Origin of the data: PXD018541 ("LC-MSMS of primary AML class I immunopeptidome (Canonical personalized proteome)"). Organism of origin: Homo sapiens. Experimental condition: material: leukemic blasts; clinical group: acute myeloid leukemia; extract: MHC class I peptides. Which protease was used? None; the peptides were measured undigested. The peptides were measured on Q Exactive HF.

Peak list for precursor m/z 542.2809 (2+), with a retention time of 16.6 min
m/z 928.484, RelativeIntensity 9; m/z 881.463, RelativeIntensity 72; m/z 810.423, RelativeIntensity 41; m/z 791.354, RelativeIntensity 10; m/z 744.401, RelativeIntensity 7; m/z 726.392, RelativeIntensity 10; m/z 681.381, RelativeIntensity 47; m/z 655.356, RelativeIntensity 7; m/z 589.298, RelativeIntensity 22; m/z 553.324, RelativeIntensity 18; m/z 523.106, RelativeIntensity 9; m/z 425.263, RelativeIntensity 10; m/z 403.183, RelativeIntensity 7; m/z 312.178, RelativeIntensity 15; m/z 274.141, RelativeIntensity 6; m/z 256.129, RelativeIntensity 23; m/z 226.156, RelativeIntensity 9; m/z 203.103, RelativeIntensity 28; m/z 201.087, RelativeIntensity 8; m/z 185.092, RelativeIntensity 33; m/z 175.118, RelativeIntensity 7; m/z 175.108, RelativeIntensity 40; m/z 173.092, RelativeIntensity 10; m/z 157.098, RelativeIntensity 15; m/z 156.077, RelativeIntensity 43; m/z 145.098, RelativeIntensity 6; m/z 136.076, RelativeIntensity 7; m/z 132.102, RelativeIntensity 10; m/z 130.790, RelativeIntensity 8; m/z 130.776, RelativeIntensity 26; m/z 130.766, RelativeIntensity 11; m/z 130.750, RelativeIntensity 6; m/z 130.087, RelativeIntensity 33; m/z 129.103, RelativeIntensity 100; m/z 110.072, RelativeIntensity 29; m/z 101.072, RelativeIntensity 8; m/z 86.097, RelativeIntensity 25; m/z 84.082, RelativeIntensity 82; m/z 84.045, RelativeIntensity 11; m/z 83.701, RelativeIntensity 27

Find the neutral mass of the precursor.
1082.547 Da, calculated as (m/z − 1.00728) × 2.

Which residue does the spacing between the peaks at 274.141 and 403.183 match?
Observed 129.042, residue mass 129.043, matched to glutamate (E).

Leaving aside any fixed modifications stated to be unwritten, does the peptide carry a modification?
No reportable modification.

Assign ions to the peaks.
156.077 (y1 +H), 312.178 (y2 +R), 425.263 (y3 +L), 553.324 (y4 +Q), 681.381 (y5 +Q), 810.423 (y6 +E), 881.463 (y7 +A), 203.103 (b2 +TT), 274.141 (b3 +A), 403.183 (b4 +E), 928.484 (b8), 185.092 (b2-H2O), 256.129 (b3-H2O), 175.108 (a2), 145.098 (int(TA-CO)), 173.092 (int(TA)), 201.087 (int(AE)), 84.045 (imm(E-H2O)), 86.097 (imm(L/I)), 101.072 (imm(Q)), 110.072 (imm(H))

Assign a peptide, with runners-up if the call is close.
TTAEQQLRH (0.99)